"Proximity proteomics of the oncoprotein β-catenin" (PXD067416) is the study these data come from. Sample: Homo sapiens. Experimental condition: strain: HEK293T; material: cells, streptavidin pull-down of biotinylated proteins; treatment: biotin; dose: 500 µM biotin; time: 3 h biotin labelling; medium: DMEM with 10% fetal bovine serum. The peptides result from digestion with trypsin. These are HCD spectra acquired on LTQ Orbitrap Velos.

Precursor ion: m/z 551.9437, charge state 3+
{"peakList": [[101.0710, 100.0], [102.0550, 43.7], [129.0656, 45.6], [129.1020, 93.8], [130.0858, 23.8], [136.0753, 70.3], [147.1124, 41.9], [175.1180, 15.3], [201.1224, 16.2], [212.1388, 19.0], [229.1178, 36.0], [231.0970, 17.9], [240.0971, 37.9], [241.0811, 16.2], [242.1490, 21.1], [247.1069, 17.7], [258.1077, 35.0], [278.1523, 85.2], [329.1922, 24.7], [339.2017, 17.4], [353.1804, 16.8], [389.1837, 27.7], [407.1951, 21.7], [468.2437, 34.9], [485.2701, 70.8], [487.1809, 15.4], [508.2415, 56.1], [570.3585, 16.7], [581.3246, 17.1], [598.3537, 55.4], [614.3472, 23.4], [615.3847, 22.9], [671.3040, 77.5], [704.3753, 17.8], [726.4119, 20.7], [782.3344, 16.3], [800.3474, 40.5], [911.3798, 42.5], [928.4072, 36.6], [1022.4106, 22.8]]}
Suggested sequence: KVEQLQQEYTEMK
ID confidence: 99%
Modified residues: none
Chemical formula: C71H116N18O25S
Theoretical neutral mass: 1652.8080 Da
Precursor mass error: +0.8 ppm
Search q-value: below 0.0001
Taxon: Homo sapiens
Residues the ladder does not order: K1-Q4
Peaks accounted for: 101.0710 -> Q immonium, 102.0550 -> E immonium, 129.1020 -> y1-18, 130.0858 -> y1-17, 136.0753 -> Y immonium, 147.1124 -> y1, 201.1224 -> internal VE-28, 229.1178 -> internal VE, 231.0970 -> internal TE, 240.0971 -> internal EQ-18, 242.1490 -> internal QL, 258.1077 -> internal EQ, 278.1523 -> y2, 339.2017 -> b3-18, 389.1837 -> y3-18, 407.1951 -> y3, 468.2437 -> b4-17, 485.2701 -> b4, 508.2415 -> y4, 570.3585 -> a5, 581.3246 -> b5-17, 598.3537 -> b5, 671.3040 -> y5, 726.4119 -> b6, 782.3344 -> y6-18, 800.3474 -> y6, 911.3798 -> y7-17, 928.4072 -> y7